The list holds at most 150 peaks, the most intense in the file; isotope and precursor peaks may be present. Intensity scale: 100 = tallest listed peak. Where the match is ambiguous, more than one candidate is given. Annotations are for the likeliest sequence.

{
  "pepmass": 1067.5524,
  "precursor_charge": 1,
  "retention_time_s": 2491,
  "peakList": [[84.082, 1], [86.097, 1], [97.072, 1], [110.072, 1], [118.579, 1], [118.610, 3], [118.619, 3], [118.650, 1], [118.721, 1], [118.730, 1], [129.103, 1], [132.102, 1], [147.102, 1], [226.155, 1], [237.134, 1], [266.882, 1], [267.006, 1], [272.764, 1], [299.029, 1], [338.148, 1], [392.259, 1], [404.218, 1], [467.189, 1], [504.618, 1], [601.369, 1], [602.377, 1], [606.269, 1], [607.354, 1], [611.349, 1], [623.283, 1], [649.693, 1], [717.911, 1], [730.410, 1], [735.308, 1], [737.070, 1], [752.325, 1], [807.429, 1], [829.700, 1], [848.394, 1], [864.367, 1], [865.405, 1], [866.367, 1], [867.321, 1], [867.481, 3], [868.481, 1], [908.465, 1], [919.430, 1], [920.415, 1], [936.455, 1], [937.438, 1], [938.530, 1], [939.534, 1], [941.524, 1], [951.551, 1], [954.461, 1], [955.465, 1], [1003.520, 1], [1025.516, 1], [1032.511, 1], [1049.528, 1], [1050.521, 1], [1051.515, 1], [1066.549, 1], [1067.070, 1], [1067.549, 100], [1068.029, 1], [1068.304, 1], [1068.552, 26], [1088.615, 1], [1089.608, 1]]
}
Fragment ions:
immonium L/I	86.10
immonium H	110.07
y1	132.10
b3	338.15
b4	467.19
y5	601.37
y5 M+1	602.38
b5-NH3	606.27
b5	623.28
y6	730.41
b6-NH3	735.31
b6	752.33
b7-NH3	848.39
b7	865.41
y7	867.48
y7 M+1	868.48
a8	908.47
b8-NH3	919.43
b8	936.46
precursor-H2O	1049.53
precursor-NH3	1050.52
precursor-NH3 M+1	1051.52
precursor	1067.55
precursor M+1	1068.55
Ranking: {"AEHERELAL": "99%"}
Modified residues: none
Mass error: +4.1 ppm
Backbone bonds with an ion: 7 of 8
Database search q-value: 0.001
Residues whose order the peaks leave open: A1-E2

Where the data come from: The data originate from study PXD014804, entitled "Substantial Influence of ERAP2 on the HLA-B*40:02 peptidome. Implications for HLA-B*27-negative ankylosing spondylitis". The sample derives from Homo sapiens. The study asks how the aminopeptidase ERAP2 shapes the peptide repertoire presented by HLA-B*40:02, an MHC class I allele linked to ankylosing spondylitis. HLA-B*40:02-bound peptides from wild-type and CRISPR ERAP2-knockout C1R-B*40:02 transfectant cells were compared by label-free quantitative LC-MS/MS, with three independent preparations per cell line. Digestion: none; peptides measured without protease treatment. Instrument: Q Exactive (fragmentation by HCD).